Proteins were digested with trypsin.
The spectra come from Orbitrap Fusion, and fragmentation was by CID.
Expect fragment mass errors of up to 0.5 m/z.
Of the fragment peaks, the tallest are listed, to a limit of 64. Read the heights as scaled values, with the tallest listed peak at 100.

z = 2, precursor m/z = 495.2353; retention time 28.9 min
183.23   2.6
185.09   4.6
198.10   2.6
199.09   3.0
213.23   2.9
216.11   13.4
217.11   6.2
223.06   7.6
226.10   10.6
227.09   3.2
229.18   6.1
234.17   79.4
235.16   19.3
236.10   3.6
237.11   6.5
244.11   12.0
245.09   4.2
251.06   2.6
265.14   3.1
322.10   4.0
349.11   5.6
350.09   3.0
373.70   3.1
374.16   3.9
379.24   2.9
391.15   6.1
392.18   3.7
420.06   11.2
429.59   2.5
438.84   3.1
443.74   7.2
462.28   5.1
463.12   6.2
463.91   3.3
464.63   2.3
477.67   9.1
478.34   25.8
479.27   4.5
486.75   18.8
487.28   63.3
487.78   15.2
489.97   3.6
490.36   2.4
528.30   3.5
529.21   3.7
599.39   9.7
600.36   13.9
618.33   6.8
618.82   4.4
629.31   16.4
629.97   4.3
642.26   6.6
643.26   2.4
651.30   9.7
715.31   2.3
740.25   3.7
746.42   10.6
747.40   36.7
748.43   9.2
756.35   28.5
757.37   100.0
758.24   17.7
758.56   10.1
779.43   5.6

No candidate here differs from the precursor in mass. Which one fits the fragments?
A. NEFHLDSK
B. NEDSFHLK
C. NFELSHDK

Choice A, NEFHLDSK.

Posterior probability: 99%
Peak assignments: a2 or y2-H2O at 216.11 | b2-H2O at 226.10 | y2 at 234.17 | b2 at 244.11 | y3 at 349.11 | b3-NH3 at 374.16 | b3 at 391.15 | y4 at 462.28 | b4 at 528.30 | y5 at 599.39 | y6 at 746.42 | b6 at 756.35